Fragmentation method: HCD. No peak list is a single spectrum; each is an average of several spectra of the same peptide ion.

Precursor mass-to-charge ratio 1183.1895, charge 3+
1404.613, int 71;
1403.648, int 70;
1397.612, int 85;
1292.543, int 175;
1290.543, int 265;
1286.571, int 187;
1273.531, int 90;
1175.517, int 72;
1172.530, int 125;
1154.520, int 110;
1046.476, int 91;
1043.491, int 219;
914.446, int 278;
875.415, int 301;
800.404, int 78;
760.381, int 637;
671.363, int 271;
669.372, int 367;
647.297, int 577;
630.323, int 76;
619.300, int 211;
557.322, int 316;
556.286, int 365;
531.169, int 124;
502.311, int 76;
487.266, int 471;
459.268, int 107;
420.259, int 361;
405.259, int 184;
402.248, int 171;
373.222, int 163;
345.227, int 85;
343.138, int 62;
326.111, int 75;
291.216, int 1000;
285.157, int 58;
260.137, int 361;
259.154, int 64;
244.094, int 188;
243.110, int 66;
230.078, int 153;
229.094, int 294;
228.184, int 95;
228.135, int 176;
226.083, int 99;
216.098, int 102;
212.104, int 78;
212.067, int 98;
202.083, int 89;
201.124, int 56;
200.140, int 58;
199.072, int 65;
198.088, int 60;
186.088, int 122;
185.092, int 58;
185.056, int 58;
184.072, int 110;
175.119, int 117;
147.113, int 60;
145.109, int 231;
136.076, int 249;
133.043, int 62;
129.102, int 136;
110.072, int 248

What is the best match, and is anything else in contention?
[+144.1021]-DINC[+57.0215]INGNEDIGLNASC[+57.0215]EQNEENENHEK[+144.1021] 99%

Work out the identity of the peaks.
- y1, 291.216
- y2, 420.259
- y3, 557.322
- y4, 671.363
- y5, 800.404
- y6, 914.446
- y7, 1043.491
- y8, 1172.530
- y9, 1286.571
- b1, 260.137
- b2, 373.222
- b3, 487.266
- b4, 647.297
- b5, 760.381
- y2-H2O, 402.248
- y8-H2O, 1154.520
- y10-NH3, 1397.612
- a2, 345.227
- a3, 459.268
- a4, 619.300
- internal-NA, 186.088
- internal-IN-CO, 200.140
- internal-NE-CO, 216.098
- internal-NE-H2O, 226.083
- internal-IN, 228.135
- internal-QN, 243.110
- internal-NE, 244.094
- internal-ING, 285.157
- immonium H, 110.072
- immonium C(cam), 133.043
- tag ion, 145.109

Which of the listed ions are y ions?
y1, y2, y3, y4, y5, y6, y7, y8 and y9.

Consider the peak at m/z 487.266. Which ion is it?
Ion b3 is the peak at m/z 487.266: the first 3 residues (DIN), charge 1+.

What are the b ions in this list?
b1, b2, b3, b4 and b5.